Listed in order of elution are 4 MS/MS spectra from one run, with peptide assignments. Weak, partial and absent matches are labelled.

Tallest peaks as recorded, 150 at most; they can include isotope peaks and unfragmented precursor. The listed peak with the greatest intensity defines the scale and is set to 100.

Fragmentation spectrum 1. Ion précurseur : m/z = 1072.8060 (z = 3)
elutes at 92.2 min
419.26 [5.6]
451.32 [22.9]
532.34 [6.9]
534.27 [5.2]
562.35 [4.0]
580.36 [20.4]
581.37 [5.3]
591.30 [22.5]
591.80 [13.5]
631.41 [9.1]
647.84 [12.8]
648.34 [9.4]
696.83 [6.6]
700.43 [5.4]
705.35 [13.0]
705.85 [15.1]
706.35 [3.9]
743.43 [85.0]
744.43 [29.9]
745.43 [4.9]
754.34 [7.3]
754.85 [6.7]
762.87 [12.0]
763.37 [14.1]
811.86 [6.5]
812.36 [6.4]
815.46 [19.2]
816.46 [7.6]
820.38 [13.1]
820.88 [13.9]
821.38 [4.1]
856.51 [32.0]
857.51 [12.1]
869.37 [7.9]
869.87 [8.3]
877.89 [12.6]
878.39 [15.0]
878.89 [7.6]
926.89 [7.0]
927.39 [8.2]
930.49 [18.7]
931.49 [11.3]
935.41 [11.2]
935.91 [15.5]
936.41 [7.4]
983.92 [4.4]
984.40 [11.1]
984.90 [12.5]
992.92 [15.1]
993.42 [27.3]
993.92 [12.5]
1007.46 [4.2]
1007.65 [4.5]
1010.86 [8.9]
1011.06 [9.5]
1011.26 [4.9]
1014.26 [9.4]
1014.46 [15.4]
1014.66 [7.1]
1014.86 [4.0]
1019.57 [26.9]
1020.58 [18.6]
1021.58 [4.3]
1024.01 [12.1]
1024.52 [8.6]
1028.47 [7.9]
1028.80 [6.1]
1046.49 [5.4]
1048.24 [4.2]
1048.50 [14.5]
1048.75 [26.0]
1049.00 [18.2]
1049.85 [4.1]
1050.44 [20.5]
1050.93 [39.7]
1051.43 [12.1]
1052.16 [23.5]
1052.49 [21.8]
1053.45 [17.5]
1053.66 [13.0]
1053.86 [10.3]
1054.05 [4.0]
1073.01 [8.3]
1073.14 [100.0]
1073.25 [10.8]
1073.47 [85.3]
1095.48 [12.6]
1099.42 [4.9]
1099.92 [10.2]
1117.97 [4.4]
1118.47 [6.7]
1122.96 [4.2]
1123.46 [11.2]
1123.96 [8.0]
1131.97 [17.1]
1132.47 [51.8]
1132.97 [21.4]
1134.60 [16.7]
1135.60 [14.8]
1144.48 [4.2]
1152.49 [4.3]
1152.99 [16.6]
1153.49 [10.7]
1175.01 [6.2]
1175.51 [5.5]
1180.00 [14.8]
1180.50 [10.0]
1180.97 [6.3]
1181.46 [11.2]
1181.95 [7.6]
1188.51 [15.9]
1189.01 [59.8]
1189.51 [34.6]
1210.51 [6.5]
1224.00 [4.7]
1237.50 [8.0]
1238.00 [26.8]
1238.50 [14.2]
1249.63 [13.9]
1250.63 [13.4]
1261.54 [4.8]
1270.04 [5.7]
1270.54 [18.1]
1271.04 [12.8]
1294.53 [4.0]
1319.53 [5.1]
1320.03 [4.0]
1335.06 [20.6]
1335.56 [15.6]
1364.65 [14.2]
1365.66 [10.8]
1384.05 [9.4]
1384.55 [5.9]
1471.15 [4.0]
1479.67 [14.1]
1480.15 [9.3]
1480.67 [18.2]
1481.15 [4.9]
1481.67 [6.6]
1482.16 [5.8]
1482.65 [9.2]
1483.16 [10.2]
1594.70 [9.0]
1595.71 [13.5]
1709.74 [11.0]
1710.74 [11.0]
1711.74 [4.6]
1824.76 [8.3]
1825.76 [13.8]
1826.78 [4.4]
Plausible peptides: {"(tmtpro)-NIVS(ph)DDHNIDDDDDDDYIYEK(tmtpro)": "99%"}
Calculated monoisotopic mass: 3215.3953 Da | Error: +0.3 ppm | Cleavages seen: 16 of 20
Matched peaks: 451.32: y1, 580.36: y2, 743.43: y3, 856.51: y4, 1019.57: y5, 1134.60: y6, 1249.63: y7, 1364.65: y8, 1479.67: y9, 1594.70: y10, 1709.74: y11, 1824.76: y12, 1152.49: y16++, 419.26: b1, 532.34: b2, 631.41: b3, 696.83: b9++, 754.34: b10++, 811.86: b11++, 869.37: b12++, 926.89: b13++, 984.40: b14++, 1099.42: b16++, 1237.50: b18++, 562.35: y2-H2O, 700.43: b4-H3PO4, 815.46: b5-H3PO4, 930.49: b6-H3PO4, 534.27: b7-H3PO4++, 591.30: b8-H3PO4++, 647.84: b9-H3PO4++, 705.35: b10-H3PO4++, 762.87: b11-H3PO4++, 820.38: b12-H3PO4++, 877.89: b13-H3PO4++, 935.41: b14-H3PO4++, 992.92: b15-H3PO4++, 1050.44: b16-H3PO4++, 1131.97: b17-H3PO4++, 1188.51: b18-H3PO4++, 1270.04: b19-H3PO4++, 581.37: y2 isotope, 591.80: b8-H3PO4++ isotope, 648.34: b9-H3PO4++ isotope, 705.85: b10-H3PO4++ isotope, 706.35: b10-H3PO4++ 2nd isotope, 744.43: y3 isotope, 745.43: y3 2nd isotope, 754.85: b10++ isotope, 763.37: b11-H3PO4++ isotope, 812.36: b11++ isotope, 816.46: b5-H3PO4 isotope, 820.88: b12-H3PO4++ isotope, 821.38: b12-H3PO4++ 2nd isotope, 857.51: y4 isotope, 869.87: b12++ isotope, 878.39: b13-H3PO4++ isotope, 878.89: b13-H3PO4++ 2nd isotope, 927.39: b13++ isotope, 931.49: b6-H3PO4 isotope, 935.91: b14-H3PO4++ isotope, 936.41: b14-H3PO4++ 2nd isotope, 984.90: b14++ isotope, 993.42: b15-H3PO4++ isotope, 993.92: b15-H3PO4++ 2nd isotope, 1020.58: y5 isotope, 1021.58: y5 2nd isotope, 1050.93: b16-H3PO4++ isotope, 1051.43: b16-H3PO4++ 2nd isotope, 1099.92: b16++ isotope, 1135.60: y6 isotope, 1250.63: y7 isotope, 1365.66: y8 isotope, 1480.67: y9 isotope, 1481.67: y9 2nd isotope, 1595.71: y10 isotope, 1710.74: y11 isotope, 1711.74: y11 2nd isotope, 1825.76: y12 isotope, 1826.78: y12 2nd isotope

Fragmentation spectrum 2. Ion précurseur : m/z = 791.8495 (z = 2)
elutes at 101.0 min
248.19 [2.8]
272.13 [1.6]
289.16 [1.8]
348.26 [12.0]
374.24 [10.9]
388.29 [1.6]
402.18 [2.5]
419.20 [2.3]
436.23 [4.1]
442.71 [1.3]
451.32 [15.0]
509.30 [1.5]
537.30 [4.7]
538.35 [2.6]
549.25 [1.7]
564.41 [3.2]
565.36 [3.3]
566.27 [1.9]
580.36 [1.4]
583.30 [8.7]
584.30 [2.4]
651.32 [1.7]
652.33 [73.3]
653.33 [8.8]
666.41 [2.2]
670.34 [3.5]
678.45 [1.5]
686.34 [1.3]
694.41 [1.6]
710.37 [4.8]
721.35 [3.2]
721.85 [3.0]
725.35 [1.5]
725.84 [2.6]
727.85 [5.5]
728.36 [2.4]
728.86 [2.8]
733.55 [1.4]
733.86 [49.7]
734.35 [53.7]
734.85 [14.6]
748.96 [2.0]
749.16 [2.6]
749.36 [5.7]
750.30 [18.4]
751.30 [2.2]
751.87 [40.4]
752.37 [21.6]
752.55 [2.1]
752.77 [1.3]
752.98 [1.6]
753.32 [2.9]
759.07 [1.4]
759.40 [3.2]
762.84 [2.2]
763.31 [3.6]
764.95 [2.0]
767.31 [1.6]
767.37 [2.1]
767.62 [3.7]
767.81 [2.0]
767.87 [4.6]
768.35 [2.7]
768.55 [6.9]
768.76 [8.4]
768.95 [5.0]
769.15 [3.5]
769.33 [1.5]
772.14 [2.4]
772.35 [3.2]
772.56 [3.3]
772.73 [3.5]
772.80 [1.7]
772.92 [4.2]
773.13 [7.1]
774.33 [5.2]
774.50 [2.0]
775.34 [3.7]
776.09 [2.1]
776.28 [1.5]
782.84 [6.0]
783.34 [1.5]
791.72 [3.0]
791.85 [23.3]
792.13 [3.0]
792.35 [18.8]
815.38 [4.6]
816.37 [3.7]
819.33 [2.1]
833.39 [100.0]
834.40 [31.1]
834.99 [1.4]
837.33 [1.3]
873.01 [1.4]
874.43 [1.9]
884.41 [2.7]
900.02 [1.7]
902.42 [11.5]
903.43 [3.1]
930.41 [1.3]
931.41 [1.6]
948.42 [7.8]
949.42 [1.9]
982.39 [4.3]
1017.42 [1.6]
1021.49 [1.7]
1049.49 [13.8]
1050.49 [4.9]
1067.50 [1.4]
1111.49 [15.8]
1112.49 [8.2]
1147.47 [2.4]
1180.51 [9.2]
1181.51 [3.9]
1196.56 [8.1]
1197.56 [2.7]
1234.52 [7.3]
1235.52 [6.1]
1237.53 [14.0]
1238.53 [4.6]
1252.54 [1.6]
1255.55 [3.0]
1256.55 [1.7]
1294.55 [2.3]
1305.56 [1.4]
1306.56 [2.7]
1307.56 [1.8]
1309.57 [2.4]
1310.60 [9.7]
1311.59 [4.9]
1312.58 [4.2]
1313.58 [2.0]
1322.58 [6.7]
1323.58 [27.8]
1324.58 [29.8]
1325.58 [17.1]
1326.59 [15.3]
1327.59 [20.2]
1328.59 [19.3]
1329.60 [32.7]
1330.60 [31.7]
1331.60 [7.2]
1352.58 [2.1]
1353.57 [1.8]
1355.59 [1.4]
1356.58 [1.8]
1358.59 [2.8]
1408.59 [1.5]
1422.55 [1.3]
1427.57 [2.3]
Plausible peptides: {"(tmtpro)-S(ph)YDSYFFNR": "99%"}
Calculated monoisotopic mass: 1581.6826 Da | Error: +1.2 ppm | Cleavages seen: 8 of 8
Matched peaks: 289.16: y2, 436.23: y3, 583.30: y4, 833.39: y6, 948.42: y7, 1111.49: y8, 750.30: b3, 837.33: b4, 1147.47: b6, 1408.59: b8, 272.13: y2-NH3, 419.20: y3-NH3, 566.27: y4-NH3, 815.38: y6-H2O, 816.37: y6-NH3, 930.41: y7-H2O, 537.30: b2-H3PO4, 652.33: b3-H3PO4, 819.33: b4-H2O, 902.42: b5-H3PO4, 982.39: b5-H2O, 1049.49: b6-H3PO4, 1196.56: b7-H3PO4, 1310.60: b8-H3PO4, 782.84: parent-H2O++, 791.85: parent++, 584.30: y4 isotope, 653.33: b3-H3PO4 isotope, 751.30: b3 isotope, 783.34: parent-H2O++ isotope, 792.35: parent++ isotope, 834.40: y6 isotope, 903.43: b5-H3PO4 isotope, 949.42: y7 isotope, 1050.49: b6-H3PO4 isotope, 1112.49: y8 isotope, 1197.56: b7-H3PO4 isotope, 1311.59: b8-H3PO4 isotope

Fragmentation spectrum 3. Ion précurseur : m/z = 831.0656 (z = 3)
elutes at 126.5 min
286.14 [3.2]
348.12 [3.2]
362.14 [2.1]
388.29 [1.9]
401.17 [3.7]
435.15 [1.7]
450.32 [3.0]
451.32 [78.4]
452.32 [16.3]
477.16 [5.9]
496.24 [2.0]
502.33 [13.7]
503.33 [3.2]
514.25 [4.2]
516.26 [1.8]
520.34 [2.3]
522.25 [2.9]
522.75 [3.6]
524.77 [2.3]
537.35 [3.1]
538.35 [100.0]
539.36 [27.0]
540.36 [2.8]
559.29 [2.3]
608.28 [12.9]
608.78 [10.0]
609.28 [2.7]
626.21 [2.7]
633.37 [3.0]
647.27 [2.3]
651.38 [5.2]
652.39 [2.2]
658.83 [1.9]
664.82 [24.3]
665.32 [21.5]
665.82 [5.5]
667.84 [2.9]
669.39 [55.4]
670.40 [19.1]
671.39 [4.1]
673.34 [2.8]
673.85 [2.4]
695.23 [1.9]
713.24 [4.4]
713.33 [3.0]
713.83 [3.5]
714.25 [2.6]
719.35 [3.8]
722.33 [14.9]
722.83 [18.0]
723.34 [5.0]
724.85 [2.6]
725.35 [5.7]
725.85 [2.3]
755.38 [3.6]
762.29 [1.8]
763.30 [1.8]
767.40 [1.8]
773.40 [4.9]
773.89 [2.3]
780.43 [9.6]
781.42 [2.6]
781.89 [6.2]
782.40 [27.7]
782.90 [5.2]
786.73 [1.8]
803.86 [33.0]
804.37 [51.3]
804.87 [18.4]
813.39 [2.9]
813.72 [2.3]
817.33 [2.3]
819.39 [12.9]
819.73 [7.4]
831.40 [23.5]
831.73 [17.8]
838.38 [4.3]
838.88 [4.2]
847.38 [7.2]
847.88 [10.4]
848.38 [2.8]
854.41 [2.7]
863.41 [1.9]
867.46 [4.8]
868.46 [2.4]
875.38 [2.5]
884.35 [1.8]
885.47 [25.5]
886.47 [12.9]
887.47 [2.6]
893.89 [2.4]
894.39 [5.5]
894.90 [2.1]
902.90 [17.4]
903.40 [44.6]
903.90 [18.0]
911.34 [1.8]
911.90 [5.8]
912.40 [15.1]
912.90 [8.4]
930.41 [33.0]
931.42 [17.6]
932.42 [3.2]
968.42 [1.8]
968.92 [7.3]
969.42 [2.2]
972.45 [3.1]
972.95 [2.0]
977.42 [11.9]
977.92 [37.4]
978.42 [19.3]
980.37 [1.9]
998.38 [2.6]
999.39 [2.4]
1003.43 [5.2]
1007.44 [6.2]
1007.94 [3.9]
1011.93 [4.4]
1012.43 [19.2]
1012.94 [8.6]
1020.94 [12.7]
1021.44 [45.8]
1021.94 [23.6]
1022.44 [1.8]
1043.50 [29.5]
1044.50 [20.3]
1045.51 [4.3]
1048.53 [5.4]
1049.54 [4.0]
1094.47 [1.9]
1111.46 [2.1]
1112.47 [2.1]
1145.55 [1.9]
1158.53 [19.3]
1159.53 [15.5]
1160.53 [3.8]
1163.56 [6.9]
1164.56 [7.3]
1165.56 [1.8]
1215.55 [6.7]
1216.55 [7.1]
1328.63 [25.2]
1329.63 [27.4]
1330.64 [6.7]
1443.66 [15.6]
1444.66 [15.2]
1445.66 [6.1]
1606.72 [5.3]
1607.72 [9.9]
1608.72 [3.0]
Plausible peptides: {"(tmtpro)-TDS(ph)EILDGLDYSEMSK(tmtpro)": "60%", "(tmtpro)-T(ph)DSEILDGLDYSEMSK(tmtpro)": "40%"}
Matched peaks, assuming the first: 451.32: y1, 538.35: y2, 669.39: y3, 885.47: y5, 1048.53: y6, 524.77: y6++, 1163.56: y7, 724.85: y10++, 817.33: b4, 930.41: b5, 1043.50: b6, 1158.53: b7, 1215.55: b8, 1328.63: b9, 1443.66: b10, 1606.72: b11, 520.34: y2-H2O, 651.38: y3-H2O, 780.43: y4-H2O, 867.46: y5-H2O, 1145.55: y7-H2O, 719.35: b4-H3PO4, 912.40: b5-H2O, 286.14: LDG internal, 348.12: SEM internal, 401.17: DGLD internal, 435.15: SEMS internal, 452.32: y1 isotope, 539.36: y2 isotope, 540.36: y2 2nd isotope, 652.39: y3-H2O isotope, 670.40: y3 isotope, 671.39: y3 2nd isotope, 781.42: y4-H2O isotope, 868.46: y5-H2O isotope, 886.47: y5 isotope, 887.47: y5 2nd isotope, 931.42: b5 isotope, 932.42: b5 2nd isotope, 1044.50: b6 isotope, 1045.51: b6 2nd isotope, 1049.54: y6 isotope, 1159.53: b7 isotope, 1160.53: b7 2nd isotope, 1164.56: y7 isotope, 1216.55: b8 isotope, 1329.63: b9 isotope, 1330.64: b9 2nd isotope, 1444.66: b10 isotope, 1445.66: b10 2nd isotope, 1607.72: b11 isotope, 1608.72: b11 2nd isotope

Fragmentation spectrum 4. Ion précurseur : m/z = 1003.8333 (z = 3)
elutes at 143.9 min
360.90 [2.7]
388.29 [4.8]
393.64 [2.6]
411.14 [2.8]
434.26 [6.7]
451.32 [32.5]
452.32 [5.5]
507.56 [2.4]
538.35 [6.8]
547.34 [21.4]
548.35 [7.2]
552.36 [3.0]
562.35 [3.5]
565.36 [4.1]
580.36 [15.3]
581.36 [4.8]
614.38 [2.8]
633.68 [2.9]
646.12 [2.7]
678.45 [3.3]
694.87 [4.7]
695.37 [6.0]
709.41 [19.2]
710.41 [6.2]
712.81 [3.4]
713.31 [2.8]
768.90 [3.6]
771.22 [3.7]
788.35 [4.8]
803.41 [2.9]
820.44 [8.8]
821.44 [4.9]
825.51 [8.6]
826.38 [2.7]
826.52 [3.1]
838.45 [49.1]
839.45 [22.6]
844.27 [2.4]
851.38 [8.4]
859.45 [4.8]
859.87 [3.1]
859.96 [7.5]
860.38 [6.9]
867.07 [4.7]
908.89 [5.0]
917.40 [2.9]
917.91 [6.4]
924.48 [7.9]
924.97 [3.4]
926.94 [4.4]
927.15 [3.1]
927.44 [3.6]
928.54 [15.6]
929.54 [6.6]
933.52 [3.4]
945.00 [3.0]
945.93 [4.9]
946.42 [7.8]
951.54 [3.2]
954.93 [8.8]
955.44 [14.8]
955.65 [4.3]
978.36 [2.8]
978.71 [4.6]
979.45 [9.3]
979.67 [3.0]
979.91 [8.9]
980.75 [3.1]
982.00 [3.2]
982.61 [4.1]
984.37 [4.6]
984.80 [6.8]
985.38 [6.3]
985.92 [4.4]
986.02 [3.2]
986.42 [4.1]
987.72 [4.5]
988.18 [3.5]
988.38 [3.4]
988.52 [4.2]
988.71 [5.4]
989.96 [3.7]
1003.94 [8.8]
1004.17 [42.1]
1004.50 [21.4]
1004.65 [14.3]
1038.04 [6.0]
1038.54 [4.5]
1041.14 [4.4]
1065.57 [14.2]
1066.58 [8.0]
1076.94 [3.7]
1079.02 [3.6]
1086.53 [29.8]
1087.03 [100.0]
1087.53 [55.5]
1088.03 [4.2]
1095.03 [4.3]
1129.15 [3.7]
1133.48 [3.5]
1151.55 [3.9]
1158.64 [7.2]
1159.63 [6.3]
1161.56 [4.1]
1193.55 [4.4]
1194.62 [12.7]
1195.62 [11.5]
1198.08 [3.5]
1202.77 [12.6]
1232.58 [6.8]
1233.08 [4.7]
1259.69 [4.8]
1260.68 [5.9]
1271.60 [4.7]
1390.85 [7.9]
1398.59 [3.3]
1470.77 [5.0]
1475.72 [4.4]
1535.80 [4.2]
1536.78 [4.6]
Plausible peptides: {"(tmtpro)-EIPNGITETFES(ph)IENIEEEK(tmtpro)": "95%"}
Calculated monoisotopic mass: 3008.4764 Da | Error: +0.5 ppm | Cleavages seen: 13 of 19
Matched peaks: 451.32: y1, 580.36: y2, 709.41: y3, 838.45: y4, 951.54: y5, 1065.57: y6, 1194.62: y7, 434.26: b1, 547.34: b2, 928.54: b6, 1158.64: b8, 1259.69: b9, 1535.80: b11, 562.35: y2-H2O, 820.44: y4-H2O, 933.52: y5-H2O, 452.32: y1 isotope, 548.35: b2 isotope, 581.36: y2 isotope, 710.41: y3 isotope, 821.44: y4-H2O isotope, 839.45: y4 isotope, 929.54: b6 isotope, 1066.58: y6 isotope, 1159.63: b8 isotope, 1195.62: y7 isotope

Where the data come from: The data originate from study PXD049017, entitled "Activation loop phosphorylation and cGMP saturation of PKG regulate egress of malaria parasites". The sample is from Plasmodium falciparum 3D7. Saponin-lysed schizonts, urea extraction, LysC/trypsin digestion, TMTpro 18-plex labelling, SMOAC (TiO2 and Fe-NTA) phosphopeptide enrichment, high-pH reversed-phase fractionation; nanoLC on 50 cm EASY-Spray column, Orbitrap DDA with HCD MS2 and SPS MS3. The sample: strain: 3D7; material: schizonts; treatment: compound 2 for 2 h then washout for 15 min; extract: phosphopeptides (SMOAC TiO2 and Fe-NTA), high pH reversed-phase fraction; tmt mix: PKG-GFP control, pkg T695A and pkg T695E lines (rapamycin treated), 3 biological x 2 technical replicates; fraction: 4. Proteolysis was carried out with trypsin. The spectra come from Orbitrap Eclipse, and fragmentation was by CID.